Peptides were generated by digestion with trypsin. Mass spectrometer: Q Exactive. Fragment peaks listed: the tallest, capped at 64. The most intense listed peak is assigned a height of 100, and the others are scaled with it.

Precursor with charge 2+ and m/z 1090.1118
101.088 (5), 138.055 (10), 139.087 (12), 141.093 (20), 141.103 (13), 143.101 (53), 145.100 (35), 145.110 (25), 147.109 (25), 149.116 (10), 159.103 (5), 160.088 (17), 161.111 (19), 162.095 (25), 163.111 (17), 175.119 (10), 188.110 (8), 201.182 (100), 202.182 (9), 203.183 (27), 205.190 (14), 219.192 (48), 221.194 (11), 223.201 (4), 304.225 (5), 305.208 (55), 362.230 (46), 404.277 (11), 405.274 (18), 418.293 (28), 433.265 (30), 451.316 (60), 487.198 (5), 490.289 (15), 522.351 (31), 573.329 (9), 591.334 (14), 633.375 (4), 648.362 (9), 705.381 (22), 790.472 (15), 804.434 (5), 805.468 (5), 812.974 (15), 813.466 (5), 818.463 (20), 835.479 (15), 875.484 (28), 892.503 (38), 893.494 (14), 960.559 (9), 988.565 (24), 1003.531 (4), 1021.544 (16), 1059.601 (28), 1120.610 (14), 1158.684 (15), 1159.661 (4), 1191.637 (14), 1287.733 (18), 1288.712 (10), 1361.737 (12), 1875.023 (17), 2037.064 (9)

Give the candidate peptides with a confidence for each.
(+304.21)-GAGTGGLGLAVEGPSEAK(+304.21)
Estimated confidence: secure, 99%

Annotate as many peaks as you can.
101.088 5 n/a
138.055 10 n/a
139.087 12 n/a
141.093 20 n/a
141.103 13 n/a
143.101 53 n/a
145.100 35 n/a
145.110 25 n/a
147.109 25 n/a
149.116 10 n/a
159.103 5 n/a
160.088 17 n/a
161.111 19 n/a
162.095 25 n/a
163.111 17 n/a
175.119 10 n/a
188.110 8 n/a
201.182 100 n/a
202.182 9 n/a
203.183 27 n/a
205.190 14 n/a
219.192 48 n/a
221.194 11 n/a
223.201 4 n/a
304.225 5 n/a
305.208 55 n/a
362.230 46 b1
404.277 11 n/a
405.274 18 a2
418.293 28 n/a
433.265 30 b2
451.316 60 y1
487.198 5 n/a
490.289 15 b3
522.351 31 y2
573.329 9 b4-H2O
591.334 14 b4
633.375 4 y3-H2O
648.362 9 b5
705.381 22 b6
790.472 15 a7
804.434 5 n/a
805.468 5 n/a
812.974 15 n/a
813.466 5 n/a
818.463 20 b7
835.479 15 y5
875.484 28 b8
892.503 38 y6
893.494 14 n/a
960.559 9 n/a
988.565 24 b9
1003.531 4 y7-H2O
1021.544 16 y7
1059.601 28 b10
1120.610 14 y8
1158.684 15 b11
1159.661 4 n/a
1191.637 14 y9
1287.733 18 b12
1288.712 10 n/a
1361.737 12 y11
1875.023 17 n/a
2037.064 9 n/a

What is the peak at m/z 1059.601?
m/z 1059.601 = b10; the first 10 residues (GAGTGGLGLA), charge 1+.

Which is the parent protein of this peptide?
Filamin-A (FLNA, P21333), residues 1382 to 1399.

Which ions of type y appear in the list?
y1, y2, y5, y6, y7, y8, y9 and y11.